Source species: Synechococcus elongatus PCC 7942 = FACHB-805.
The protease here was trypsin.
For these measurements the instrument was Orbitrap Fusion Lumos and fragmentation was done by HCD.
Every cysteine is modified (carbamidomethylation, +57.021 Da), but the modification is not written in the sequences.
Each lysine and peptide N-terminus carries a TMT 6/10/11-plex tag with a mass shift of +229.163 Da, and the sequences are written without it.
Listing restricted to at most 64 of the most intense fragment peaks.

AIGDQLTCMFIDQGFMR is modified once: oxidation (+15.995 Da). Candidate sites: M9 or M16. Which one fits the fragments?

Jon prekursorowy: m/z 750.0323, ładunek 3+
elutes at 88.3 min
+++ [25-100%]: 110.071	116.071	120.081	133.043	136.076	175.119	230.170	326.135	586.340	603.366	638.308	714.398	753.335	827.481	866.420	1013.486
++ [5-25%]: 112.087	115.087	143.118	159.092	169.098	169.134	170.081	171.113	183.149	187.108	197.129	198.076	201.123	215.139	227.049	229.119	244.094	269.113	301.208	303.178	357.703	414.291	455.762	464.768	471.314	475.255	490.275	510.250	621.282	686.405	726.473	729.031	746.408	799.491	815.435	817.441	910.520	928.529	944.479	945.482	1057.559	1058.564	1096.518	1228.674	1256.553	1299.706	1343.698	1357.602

Site = M9; peptide = AIGDQLTCM[Oxidation]FIDQGFMR. Fits M9, not M16: y5 at 638.308, y6 at 753.335 and y8 at 1013.486.

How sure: secure
Labelled peaks:
- y1, 175.119
- y4, 510.250
- y5, 638.308
- y6, 753.335
- y7, 866.420
- y8, 1013.486
- b1, 301.208
- b2, 414.291
- b3, 471.314
- b4, 586.340
- b5, 714.398
- b6, 827.481
- b7, 928.529
- y5-NH3, 621.282
- y9-CH4SO, 1096.518
- y10-CH4SO, 1256.553
- y11-CH4SO, 1357.602
- b7-H2O, 910.520
- a5, 686.405
- a6, 799.491
- internal IG-CO, 143.118
- internal IG, 171.113
- internal LT-H2O, 197.129
- internal ID-CO, 201.123
- internal LT, 215.139
- internal ID, 229.119
- internal DQ, 244.094
- imm R-NH3, 112.087
- imm F, 120.081
- imm C(cam), 133.043
- cleaved tag, 230.170